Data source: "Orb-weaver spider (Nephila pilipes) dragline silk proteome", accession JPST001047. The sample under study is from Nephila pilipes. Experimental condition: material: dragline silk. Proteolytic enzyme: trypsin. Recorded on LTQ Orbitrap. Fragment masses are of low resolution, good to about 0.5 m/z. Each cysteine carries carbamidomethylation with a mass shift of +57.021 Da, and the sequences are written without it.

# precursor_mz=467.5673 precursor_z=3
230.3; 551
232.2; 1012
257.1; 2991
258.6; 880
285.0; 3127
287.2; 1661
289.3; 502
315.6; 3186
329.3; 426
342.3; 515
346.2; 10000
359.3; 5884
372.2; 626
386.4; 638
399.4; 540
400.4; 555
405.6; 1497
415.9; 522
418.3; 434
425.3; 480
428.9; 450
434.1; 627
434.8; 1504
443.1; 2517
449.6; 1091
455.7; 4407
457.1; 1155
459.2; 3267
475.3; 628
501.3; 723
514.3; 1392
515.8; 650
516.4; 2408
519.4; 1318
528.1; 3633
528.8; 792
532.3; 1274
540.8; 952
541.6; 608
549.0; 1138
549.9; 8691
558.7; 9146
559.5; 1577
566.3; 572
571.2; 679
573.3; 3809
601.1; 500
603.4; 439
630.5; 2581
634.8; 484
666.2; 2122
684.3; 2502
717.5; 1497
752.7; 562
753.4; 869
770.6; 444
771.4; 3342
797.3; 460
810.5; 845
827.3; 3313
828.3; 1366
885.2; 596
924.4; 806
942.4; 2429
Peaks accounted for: {"232.2": "y2", "346.2": "y3", "459.2": "y4", "230.3": "y4²⁺", "516.4": "y5", "258.6": "y5²⁺", "573.3": "y6", "287.2": "y6²⁺", "630.5": "y7", "315.6": "y7²⁺", "717.5": "y8", "359.3": "y8²⁺", "415.9": "y9²⁺", "501.3": "y12²⁺", "558.7": "y13²⁺", "285.0": "b4", "400.4": "b5", "457.1": "b6", "514.3": "b7", "571.2": "b8", "684.3": "b9", "771.4": "b10", "386.4": "b10²⁺", "885.2": "b12", "443.1": "b12²⁺", "942.4": "b13", "528.1": "b14²⁺", "329.3": "y3-NH3", "753.4": "b10-H2O", "810.5": "b11-H2O", "924.4": "b13-H2O", "519.4": "b14-H2O²⁺"}
Proposed peptides:
  GGGLN(deam)GGGLSGGGLNGR (95%)
Formula: C55H93N21O22
Theoretical neutral mass: 1399.6804 Da
Error: -0.2 ppm
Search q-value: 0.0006
Source protein: Uncharacterized protein (NPIL_72661, A0A8X6MMH5)
Position in protein: 125-141
Taxon: Nephila pilipes
Precursor neutral mass: 1399.680 Da
Stretches of unproven order: G1-L4, G16-R17